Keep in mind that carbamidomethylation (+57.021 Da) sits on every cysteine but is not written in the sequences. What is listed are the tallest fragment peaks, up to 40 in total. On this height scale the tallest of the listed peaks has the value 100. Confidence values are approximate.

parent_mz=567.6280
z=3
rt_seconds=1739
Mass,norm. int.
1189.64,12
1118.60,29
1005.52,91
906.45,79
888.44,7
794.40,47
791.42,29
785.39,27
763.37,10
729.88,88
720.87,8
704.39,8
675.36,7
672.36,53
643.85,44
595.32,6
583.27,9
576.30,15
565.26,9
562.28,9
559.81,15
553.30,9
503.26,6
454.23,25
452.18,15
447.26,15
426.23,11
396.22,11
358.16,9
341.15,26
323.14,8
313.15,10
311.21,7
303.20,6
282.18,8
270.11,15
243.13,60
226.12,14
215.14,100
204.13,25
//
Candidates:
1) IEDGPALVDSKEGSVGK (99%)
Modifications: none; Mass error: -0.4 ppm; Matched intensity: 89%; Cleavages seen: 14 of 16; Taxon: Chaetomium thermophilum; Precursor neutral mass: 1699.862 Da; Order taken from the database: G13-S14, G16-K17
Assignments: a2 215.14, y10 1005.52, y15 2+ 729.88, y9 906.45, b2 243.13, y14 2+ 672.36, y16 2+ 794.40, y13 2+ 643.85, y11 1118.60, y8 791.42, y16-H2O 2+ 785.39, int DGPA 341.15, y2 204.13, y5 447.26, y11 2+ 559.81, y6 576.30, int DGP 270.11, int GPA 226.12, y12 1189.64, y8 2+ 396.22, b3 358.16, b6-H2O 565.26, b6 583.27, y7 704.39, int PAL 282.18, y15-H2O 2+ 720.87, y9-H2O 888.44, y10 2+ 503.26, y3 303.20, y12 2+ 595.32

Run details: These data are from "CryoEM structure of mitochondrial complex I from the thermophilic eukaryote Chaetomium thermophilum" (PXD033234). Sample source (organism): Thermochaetoides thermophila. Sample details: material: purified mitochondrial complex I. Proteins were proteolysed with trypsin. Recorded with HCD fragmentation (instrument: Orbitrap Fusion Lumos).